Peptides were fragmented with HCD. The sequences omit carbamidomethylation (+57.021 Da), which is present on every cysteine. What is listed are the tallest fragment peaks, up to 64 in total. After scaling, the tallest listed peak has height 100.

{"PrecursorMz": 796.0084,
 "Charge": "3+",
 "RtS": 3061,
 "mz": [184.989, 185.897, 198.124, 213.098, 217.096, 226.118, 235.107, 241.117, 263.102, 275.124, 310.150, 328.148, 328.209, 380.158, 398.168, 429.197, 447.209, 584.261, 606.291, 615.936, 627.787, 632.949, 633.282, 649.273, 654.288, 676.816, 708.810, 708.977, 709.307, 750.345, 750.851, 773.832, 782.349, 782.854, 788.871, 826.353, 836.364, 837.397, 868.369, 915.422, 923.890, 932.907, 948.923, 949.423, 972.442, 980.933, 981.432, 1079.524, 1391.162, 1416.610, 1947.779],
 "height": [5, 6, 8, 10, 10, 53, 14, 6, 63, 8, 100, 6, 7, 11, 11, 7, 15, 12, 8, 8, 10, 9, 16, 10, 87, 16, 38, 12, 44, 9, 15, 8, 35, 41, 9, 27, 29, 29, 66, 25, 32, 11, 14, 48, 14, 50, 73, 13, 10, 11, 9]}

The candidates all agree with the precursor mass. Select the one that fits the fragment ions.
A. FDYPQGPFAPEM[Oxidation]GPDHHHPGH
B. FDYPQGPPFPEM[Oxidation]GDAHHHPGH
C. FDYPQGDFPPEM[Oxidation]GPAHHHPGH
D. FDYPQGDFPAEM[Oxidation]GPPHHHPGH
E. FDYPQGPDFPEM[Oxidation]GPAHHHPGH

Candidate D: FDYPQGDFPAEM[Oxidation]GPPHHHPGH.

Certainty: very strong, 99%
Matched peaks:
ion	m/z
y2	213.098
y3	310.150
y4	447.209
y5	584.261
y8	915.422
y9	972.442
y13	1416.610
y13^2+	708.810
y14^2+	782.349
y16^2+	868.369
y18^2+	980.933
y18^3+	654.288
b2	263.102
y4-H2O	429.197
y13-CH4SO^2+	676.816
y14-CH4SO^2+	750.345
y17-NH3^2+	923.890
y18-CH4SO^2+	948.923
a2	235.107
a3	398.168
PQ-CO internal	198.124
PQ internal	226.118
HH internal	275.124
PPHHH internal	606.291
y13^2+ isotope	709.307
y14-CH4SO^2+ isotope	750.851
y14^2+ isotope	782.854
y18^2+ isotope	981.432